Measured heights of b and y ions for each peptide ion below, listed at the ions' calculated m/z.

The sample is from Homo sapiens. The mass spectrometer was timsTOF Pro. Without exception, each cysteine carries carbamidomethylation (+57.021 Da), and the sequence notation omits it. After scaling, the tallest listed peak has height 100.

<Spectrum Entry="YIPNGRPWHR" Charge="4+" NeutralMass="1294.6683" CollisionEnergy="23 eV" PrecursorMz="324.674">
<masses>312.1779 404.7199 461.7414 498.2572 510.2677 595.3099 751.4111</masses>
<heights>100 75 71 58 72 51 49</heights>
<ann>"y2" "y6^2" "y7^2" "y3" "y8^2" "y4" "y5"</ann>
</Spectrum>

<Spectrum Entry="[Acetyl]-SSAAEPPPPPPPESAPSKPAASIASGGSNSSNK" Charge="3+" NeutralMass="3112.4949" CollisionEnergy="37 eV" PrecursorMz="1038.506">
<masses>288.1190 359.1561 435.2198 488.1987 585.2515 682.3043 693.3162 750.3376 779.3570 837.3697 876.4098 1071.0271 1168.0798 1216.6062 1265.1326 1313.6591</masses>
<heights>81 77 35 100 30 26 31 33 20 26 12 38 63 30 33 34</heights>
<ann>"b3" "b4" "y4" "b5" "b6" "b7" "y7" "y8" "b8" "y9" "b9" "y23^2" "y25^2" "y26^2" "y27^2" "y28^2"</ann>
</Spectrum>

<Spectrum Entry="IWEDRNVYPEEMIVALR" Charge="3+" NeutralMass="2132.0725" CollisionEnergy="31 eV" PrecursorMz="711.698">
<masses>288.2030 300.1707 359.2401 407.6957 429.2133 457.2299 458.3085 529.2892 538.7616 571.3926 587.2880 610.8208 651.8093 700.3413 702.4331 716.3306 717.3765 781.8508 814.3842 831.4757 838.3929 852.9406 887.9271 913.4526 917.4618 960.5182 1010.5015 1057.5710 1076.5160 1220.6344 1431.6539</masses>
<heights>32 22 20 31 29 29 100 100 28 43 25 16 9 18 44 25 23 38 16 48 28 26 44 60 35 32 32 58 69 13 18</heights>
<ann>"y2" "b2" "y3" "b6^2" "b3" "b7^2" "y4" "y9^2" "b8^2" "y5" "b9^2" "y10^2" "b10^2" "b5" "y6" "b11^2" "y12^2" "b12^2" "b6" "y7" "b13^2" "y14^2" "b14^2" "b7" "y15^2" "y8" "y16^2" "y9" "b8" "y10" "b11"</ann>
</Spectrum>

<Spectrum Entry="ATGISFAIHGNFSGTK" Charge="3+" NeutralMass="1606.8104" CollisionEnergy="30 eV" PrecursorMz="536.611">
<masses>305.1819 343.1976 392.2140 424.2065 480.7485 516.2671 535.2749 539.2824 577.2980 589.8013 633.3173 653.3253 689.8593 710.3468 718.3701 768.8939 847.4057 960.4897 1031.5269 1178.5953 1265.6273</masses>
<heights>42 31 47 40 51 42 5 23 29 49 62 43 23 100 47 29 88 33 30 15 33</heights>
<ann>"y3" "b4" "y4" "y8^2" "y9^2" "y10^2" "b11^2" "y5" "b6" "y11^2" "y12^2" "y6" "y13^2" "y7" "y14^2" "y15^2" "y8" "y9" "y10" "y11" "y12"</ann>
</Spectrum>

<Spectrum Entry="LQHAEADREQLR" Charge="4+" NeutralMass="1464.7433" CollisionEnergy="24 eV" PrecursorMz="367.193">
<masses>351.2063 379.2088 408.7198 416.2616 444.2383 508.7596 544.2782 545.3042 612.8076</masses>
<heights>88 100 10 83 82 75 39 79 90</heights>
<ann>"y5^2" "b3" "y6^2" "y3" "y7^2" "y8^2" "y9^2" "y4" "y10^2"</ann>
</Spectrum>

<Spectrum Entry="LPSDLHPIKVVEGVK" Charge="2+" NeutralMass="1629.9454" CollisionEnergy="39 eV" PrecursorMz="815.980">
<masses>303.2027 413.2031 432.2453 526.2871 630.3821 663.3461 758.4771 760.3988 871.5612 968.6139 1105.6729 1328.7573</masses>
<heights>94 26 57 100 88 84 76 81 41 52 84 55</heights>
<ann>"y3" "b4" "y4" "b5" "y6" "b6" "y7" "b7" "y8" "y9" "y10" "b12"</ann>
</Spectrum>

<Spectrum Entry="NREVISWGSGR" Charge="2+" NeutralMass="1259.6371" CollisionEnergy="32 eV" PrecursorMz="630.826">
<masses>499.2623 562.2732 649.3052 699.3784 861.4577 1029.5112 1086.5327</masses>
<heights>76 56 100 60 21 49 70</heights>
<ann>"b4" "y5" "y6" "b6" "y8" "b9" "b10"</ann>
</Spectrum>